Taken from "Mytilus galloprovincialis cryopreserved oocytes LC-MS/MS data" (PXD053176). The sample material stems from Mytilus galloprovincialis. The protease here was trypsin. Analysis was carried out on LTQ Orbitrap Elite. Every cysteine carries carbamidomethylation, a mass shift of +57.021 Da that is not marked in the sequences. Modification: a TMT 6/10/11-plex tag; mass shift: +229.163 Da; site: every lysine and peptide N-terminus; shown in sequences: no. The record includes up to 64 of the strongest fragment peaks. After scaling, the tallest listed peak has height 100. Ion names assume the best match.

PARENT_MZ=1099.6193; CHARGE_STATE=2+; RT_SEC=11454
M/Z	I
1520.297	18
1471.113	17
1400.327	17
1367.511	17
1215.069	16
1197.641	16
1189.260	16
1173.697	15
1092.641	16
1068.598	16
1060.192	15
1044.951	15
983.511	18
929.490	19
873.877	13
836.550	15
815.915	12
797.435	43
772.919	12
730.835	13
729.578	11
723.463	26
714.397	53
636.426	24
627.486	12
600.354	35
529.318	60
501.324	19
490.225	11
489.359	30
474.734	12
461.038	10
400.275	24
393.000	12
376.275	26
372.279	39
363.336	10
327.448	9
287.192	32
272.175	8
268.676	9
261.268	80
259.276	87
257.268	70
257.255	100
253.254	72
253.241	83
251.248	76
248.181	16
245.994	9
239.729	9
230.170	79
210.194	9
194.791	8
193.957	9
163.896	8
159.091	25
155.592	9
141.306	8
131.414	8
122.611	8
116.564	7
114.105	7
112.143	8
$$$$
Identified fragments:
159.091	imm. W
230.170	intact tag
287.192	b1+
372.279	a2+
376.275	y1+
400.275	b2+
489.359	y2+
501.324	a3+
529.318	b3+
600.354	b4+
636.426	y3+
714.397	b5+
723.463	y4+
797.435	b6-CH4SO+
836.550	y5+
983.511	b7-CH4SO+
1197.641	b9-CH4SO+
Best hit: GIEANM(ox)WLTTLSFIK
Confidence in the match: 99%
Modified residues: oxidation on M6
Precursor error: +0.8 ppm
Backbone bonds with an ion: 10 of 14
Source protein: Vitellogenin domain-containing protein (MGAL_10B076141, A0A8B6HLJ4)
Residues: 405-419
Order not shown by the fragments: M6-T10